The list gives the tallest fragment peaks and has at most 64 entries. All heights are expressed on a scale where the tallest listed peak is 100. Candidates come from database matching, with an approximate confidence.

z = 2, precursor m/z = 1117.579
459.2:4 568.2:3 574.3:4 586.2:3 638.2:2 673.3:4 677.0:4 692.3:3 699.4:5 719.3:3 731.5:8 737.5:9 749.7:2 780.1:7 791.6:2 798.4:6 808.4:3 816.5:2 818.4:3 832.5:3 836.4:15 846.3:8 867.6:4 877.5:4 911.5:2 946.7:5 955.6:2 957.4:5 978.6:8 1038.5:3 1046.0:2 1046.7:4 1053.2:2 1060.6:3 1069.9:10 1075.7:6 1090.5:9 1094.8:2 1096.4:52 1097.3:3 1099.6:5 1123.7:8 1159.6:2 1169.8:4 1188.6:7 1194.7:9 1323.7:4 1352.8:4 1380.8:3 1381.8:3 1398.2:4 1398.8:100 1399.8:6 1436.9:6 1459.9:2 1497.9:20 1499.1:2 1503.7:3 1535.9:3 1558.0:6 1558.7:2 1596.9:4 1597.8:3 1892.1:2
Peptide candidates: {"YDDMLVVPIIENTPEEK(tmt)": "99%"}
Monoisotopic mass: 2233.1391 Da
Matched intensity: 50%
Backbone bonds with an ion: 9 of 16
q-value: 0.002
Protein: Methylthioribulose-1-phosphate dehydratase (APIP, Q96GX9)
Species: Homo sapiens
Neutral mass: 2233.143 Da
Order taken from the database: Y1-D2, D3-L5, P8-I9, P14-K17
Peak assignments:
| m/z | ion |
|---|---|
| 638.2 | b5 |
| 719.3 | b6-H2O |
| 731.5 | y4 |
| 737.5 | b6 |
| 749.7 | y11++ |
| 808.4 | a7 |
| 818.4 | b7-H2O |
| 832.5 | y5 |
| 836.4 | b7 |
| 946.7 | y6 |
| 978.6 | y15++ |
| 1046.7 | b9 |
| 1075.7 | y7 |
| 1159.6 | b10 |
| 1188.6 | y8 |
| 1380.8 | y10-H2O |
| 1398.8 | y10 |
| 1399.8 | y10 isotope |
| 1497.9 | y11 |
| 1499.1 | y11 isotope |
| 1503.7 | b13 |
| 1596.9 | y12 |
| 1597.8 | y12 isotope |

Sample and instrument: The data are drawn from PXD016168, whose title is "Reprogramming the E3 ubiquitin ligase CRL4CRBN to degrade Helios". This one is from Homo sapiens. The peptides result from digestion with trypsin. Setup: Orbitrap Fusion Lumos, CID. Fragment masses are of low resolution, good to about 0.5 m/z.